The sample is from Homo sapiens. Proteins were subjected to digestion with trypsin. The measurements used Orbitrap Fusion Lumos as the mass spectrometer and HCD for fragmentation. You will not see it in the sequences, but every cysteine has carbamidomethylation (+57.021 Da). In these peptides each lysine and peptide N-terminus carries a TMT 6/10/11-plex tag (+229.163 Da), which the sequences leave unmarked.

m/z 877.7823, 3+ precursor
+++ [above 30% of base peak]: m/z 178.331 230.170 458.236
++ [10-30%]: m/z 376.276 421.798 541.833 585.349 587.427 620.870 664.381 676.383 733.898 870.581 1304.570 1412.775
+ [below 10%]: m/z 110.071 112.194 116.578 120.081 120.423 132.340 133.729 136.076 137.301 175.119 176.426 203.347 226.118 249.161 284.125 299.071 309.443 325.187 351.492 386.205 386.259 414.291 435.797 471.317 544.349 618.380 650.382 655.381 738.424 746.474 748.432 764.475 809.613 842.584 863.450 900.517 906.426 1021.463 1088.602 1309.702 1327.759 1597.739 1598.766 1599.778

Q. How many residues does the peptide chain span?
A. Residues: 21.

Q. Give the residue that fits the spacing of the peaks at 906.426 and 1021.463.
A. Measured gap 115.037 versus residue mass 115.027: a match to aspartate (D).

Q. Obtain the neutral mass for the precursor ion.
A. First m/z − 1.00728, then × 3: 2630.325 Da.

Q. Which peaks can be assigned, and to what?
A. 175.119 is y1 +R; 458.236 is y4 +PGE; 906.426 is y8; 1021.463 is y9 +D; 1304.570 is y12 +PAD; 587.427 is b1 +K; 386.259 is b3++ +PS; 870.581 is b4 +V; 435.797 is b4++; 541.833 is b6++ +PD; 585.349 is b7++ +S; 620.870 is b8++ +A; 1327.759 is b9 +S; 664.381 is b9++; 748.432 is b11++ +PA; 863.450 is b13++ +DD; 655.381 is b9-H2O++; 842.584 is a4; 284.125 is internal PAD; 120.081 is Imm-F; 230.170 is intact tag

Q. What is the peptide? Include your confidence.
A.
* KPSVPDSASPADDSFVDPGER 99%